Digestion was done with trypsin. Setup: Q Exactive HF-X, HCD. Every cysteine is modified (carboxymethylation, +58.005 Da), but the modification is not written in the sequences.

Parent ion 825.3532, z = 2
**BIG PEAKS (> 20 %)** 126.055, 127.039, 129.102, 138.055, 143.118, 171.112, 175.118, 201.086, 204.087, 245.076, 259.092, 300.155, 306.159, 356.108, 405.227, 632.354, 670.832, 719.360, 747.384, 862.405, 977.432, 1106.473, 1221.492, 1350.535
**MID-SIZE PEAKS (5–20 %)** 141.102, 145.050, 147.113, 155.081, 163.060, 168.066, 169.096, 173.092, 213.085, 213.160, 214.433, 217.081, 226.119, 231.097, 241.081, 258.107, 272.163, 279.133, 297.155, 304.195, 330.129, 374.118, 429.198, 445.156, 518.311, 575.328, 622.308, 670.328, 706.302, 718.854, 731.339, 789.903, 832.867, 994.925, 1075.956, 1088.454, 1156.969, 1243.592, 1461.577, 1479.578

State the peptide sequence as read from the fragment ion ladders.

Since the precursor at m/z 825.3532 has charge 2+, its neutral mass is 1648.692 Da.

For the y series, read from the C-terminus and start from water plus a proton (19.018):
y1 175.118: +156.100 = R
y2 306.159: +131.041 = M
y3 405.227: +99.068 = V
y4 518.311: +113.084 = L/I
y5 575.328: +57.017 = G
y6 632.354: +57.026 = G
y7 747.384: +115.030 = D
y8 862.405: +115.021 = D
y9 977.432: +115.027 = D
y10 1106.473: +129.041 = E
y11 1221.492: +115.019 = D
y12 1350.535: +129.043 = E
y13 1479.578: +129.043 = E
From the end of the y ladder to the whole peptide (MH+): 170.12 = possibly A + V, or G + L/I

b series, N-terminal residue first, counted from a proton (1.007):
b2 171.112: +170.105 = possibly A + V, or G + L/I
b3 300.155: +129.043 = E
b4 429.198: +129.043 = E

Putting the steps together: [170.105]EEDEDDDGGLVMR. This is not a full sequence. L = Leu or Ile.

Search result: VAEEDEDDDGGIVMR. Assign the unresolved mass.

VA accounts for the 170.105 gap (calc. 170.106).
Whole peptide: calculated 1648.689 Da, measured 1648.692.

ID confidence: 0.99
Labelled peaks:
y1: 175.118
y2: 306.159
y3: 405.227
y4: 518.311
y5: 575.328
y6: 632.354
y7: 747.384
y8: 862.405
y9: 977.432
y10: 1106.473
y11: 1221.492
y12: 1350.535
y13: 1479.578
b2: 171.112
b3: 300.155
b4: 429.198
y10-H2O: 1088.454
y13-H2O: 1461.577
a2: 143.118
a3: 272.163
int(AE-CO): 173.092
int(AE): 201.086
int(IV): 213.160
int(ED-CO): 217.081
int(EE-CO): 231.097
int(EE-H2O): 241.081
int(ED): 245.076
int(EE): 259.092
int(AEE): 330.129
int(EED-H2O): 356.108
int(EED): 374.118
int(AEED): 445.156